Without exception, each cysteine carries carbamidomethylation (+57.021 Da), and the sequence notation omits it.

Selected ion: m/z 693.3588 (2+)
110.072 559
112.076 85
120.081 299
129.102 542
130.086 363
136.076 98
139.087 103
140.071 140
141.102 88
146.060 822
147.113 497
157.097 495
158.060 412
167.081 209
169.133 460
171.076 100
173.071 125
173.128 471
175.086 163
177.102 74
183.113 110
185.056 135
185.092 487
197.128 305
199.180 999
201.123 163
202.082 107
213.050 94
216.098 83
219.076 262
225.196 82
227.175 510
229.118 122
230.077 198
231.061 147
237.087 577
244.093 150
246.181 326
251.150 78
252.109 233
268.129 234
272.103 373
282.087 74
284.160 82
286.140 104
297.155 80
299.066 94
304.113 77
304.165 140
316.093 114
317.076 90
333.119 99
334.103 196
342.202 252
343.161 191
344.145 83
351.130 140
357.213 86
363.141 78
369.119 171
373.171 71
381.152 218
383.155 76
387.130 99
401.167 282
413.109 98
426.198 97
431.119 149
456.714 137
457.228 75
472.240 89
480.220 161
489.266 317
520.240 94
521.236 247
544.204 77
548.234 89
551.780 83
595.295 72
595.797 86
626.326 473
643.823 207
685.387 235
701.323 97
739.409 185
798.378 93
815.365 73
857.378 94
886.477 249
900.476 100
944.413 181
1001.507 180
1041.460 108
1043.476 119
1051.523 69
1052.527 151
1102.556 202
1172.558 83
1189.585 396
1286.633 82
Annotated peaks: y1 147.11, y2 246.18, y4 489.27, y5 626.33, y6 739.41, y7 886.48, y8 1001.51, y9 1102.56, y9++ 551.78, y10 1189.59, y10++ 595.30, y11 1286.63, y11++ 643.82, b2 197.13, b3 284.16, y1-H2O 129.10, y1-NH3 130.09, y3-H2O 357.21, y4-NH3 472.24, y10-NH3 1172.56, a2 169.13, int(PST-H2O) 268.13, int(PST) 286.14, int(STD) 304.11, int(NEV) 343.16, int(HNE-H2O) 363.14, int(HNE) 381.15, int(PSTD) 401.17, int(HNEV) 480.22, int(PSTDF) 548.23, Imm-H 110.07, Imm-F 120.08, y10++ isotope 595.80
Proposed peptide: VPSTDFLHNEVK - 99%
Modifications: none
Mass error: +3.1 ppm
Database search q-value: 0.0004
Taxon: Equus caballus
Stretches of unproven order: N9-E10

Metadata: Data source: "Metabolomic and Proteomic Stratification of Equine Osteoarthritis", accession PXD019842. The origin of the sample is Equus caballus. The sample: material: synovial fluid; extract: ProteoMiner depleted. Peptides were produced with trypsin as the protease. Instrument used: Q Exactive.